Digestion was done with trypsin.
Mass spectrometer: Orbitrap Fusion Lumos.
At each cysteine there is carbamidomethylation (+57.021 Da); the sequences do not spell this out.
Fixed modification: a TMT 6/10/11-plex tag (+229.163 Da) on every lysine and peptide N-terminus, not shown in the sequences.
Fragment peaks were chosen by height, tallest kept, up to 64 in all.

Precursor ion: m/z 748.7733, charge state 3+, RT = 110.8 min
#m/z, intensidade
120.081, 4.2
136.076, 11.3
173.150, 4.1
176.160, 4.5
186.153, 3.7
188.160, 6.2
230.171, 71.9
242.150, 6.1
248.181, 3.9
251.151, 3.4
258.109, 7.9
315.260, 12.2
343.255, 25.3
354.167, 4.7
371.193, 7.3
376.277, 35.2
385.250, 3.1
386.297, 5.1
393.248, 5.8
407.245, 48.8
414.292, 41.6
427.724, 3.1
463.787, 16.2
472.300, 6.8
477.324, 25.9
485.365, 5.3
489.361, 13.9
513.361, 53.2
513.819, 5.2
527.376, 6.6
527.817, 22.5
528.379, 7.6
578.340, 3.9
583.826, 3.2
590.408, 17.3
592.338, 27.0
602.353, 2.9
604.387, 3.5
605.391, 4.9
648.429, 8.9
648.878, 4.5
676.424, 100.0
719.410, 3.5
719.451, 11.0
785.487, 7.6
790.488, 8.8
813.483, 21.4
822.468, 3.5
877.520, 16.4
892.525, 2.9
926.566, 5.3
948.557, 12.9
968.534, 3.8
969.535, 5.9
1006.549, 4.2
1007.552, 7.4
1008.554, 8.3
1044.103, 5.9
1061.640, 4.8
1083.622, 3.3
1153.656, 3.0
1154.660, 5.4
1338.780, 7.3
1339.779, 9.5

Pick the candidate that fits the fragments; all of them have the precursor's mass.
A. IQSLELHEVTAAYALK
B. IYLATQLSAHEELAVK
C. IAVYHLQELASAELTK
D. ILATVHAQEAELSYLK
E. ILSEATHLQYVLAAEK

C; IAVYHLQELASAELTK. Count the b and y ions that match: 3 for A, 3 for B, 19 for C, 4 for D and 2 for E.

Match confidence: confident
Assignments:
* 376.277 = y1
* 477.324 = y2
* 590.408 = y3
* 719.451 = y4
* 790.488 = y5
* 877.520 = y6
* 948.557 = y7
* 1061.640 = y8
* 343.255 = b1
* 414.292 = b2
* 513.361 = b3
* 676.424 = b4
* 813.483 = b5
* 407.245 = b5 2+
* 926.566 = b6
* 463.787 = b6 2+
* 527.817 = b7 2+
* 592.338 = b8 2+
* 648.878 = b9 2+
* 583.826 = b8-NH3 2+
* 315.260 = a1
* 386.297 = a2
* 485.365 = a3
* 648.429 = a4
* 785.487 = a5
* 242.150 = internal LQ
* 251.151 = internal HL
* 258.109 = internal QE
* 371.193 = internal LQE
* 136.076 = imm(Y)
* 230.171 = tag ion